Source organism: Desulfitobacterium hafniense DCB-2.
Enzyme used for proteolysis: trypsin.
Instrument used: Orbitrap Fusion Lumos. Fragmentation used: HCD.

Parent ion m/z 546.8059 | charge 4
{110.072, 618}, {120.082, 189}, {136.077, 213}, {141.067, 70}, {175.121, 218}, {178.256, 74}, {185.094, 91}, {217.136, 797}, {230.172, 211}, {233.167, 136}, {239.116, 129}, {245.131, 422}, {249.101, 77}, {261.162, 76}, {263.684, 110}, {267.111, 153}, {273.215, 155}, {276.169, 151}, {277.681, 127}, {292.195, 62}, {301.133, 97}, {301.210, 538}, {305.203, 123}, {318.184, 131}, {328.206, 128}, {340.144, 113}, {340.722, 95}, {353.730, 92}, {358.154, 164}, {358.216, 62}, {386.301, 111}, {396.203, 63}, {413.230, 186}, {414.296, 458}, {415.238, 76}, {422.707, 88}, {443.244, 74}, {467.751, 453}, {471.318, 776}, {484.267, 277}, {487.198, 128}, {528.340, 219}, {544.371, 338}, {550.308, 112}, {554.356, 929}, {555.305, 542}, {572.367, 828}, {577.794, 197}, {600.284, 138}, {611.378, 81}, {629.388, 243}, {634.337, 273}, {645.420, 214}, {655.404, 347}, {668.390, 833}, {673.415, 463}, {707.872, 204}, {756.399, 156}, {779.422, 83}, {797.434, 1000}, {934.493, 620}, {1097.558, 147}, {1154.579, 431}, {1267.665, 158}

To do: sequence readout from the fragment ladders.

Neutral precursor mass: 2183.194 Da, from m/z 546.8059 at charge 4+.

y series, C-terminal residue first, counted from water plus a proton (19.018):
y1 175.121: +156.103 = R
y2 276.169: +101.048 = T
y3 413.230: +137.061 = H
y4 484.267: +71.037 = A
y5 555.305: +71.038 = A
y6 668.390: +113.085 = L/I
y7 797.434: +129.044 = E
y8 934.493: +137.059 = H
y9 1097.558: +163.065 = Y
y10 1154.579: +57.021 = G
y11 1267.665: +113.086 = L/I
Last y ion to MH+: 916.54 = a gap that this step does not resolve

b series, N-terminal end first, starting from the mass of a proton (1.007):
b1 301.210: +300.203 = A with the terminal +229.16
b2 414.296: +113.086 = L/I
b3 471.318: +57.022 = G
b4 572.367: +101.049 = T
b5 673.415: +101.048 = T

From b 673.415, y 1267.665 and the neutral mass: 244.13 = a gap that may be F + P, or L/I + M (this step gives no order)

Together the steps give (+229.16)-ALGTT[244.13]LGYHELAAHTR, with each open stretch written as its mass. Any L could be I.

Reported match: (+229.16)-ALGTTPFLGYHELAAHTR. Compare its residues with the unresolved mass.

244.13 = PF (calculated 244.121)
Whole peptide: calculated 2183.169 Da, measured 2183.194.

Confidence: 99%
Annotation:
m/z 797.434: y7+
m/z 554.356: b4-H2O+
m/z 668.390: y6+
m/z 572.367: b4+
m/z 217.136: internal-PF-CO
m/z 471.318: b3+
m/z 934.493: y8+
m/z 110.072: imm(H)
m/z 555.305: y5+
m/z 301.210: b1+
m/z 673.415: b5+
m/z 414.296: b2+
m/z 467.751: y8++
m/z 1154.579: y10+
m/z 245.131: internal-PF
m/z 655.404: b5-H2O+
m/z 544.371: a4+
m/z 484.267: y4+
m/z 634.337: y11++
m/z 175.121: y1+
m/z 645.420: a5+
m/z 136.077: imm(Y)
m/z 230.172: tag ion
m/z 707.872: y12++
m/z 577.794: y10++
m/z 120.082: imm(F)
m/z 413.230: y3+
m/z 358.154: internal-GYH
m/z 1267.665: y11+
m/z 756.399: y13++
m/z 273.215: a1+
m/z 267.111: internal-HE
m/z 276.169: y2+
m/z 1097.558: y9+
m/z 233.167: internal-FL-CO
m/z 318.184: internal-FLG
m/z 239.116: internal-HT
m/z 487.198: internal-GYHE
m/z 386.301: a2+
m/z 301.133: internal-YH
m/z 779.422: y7-H2O+
m/z 249.101: internal-HE-H2O
m/z 261.162: internal-FL
m/z 415.238: internal-PFLG
m/z 396.203: y3-NH3+
m/z 358.216: internal-PFL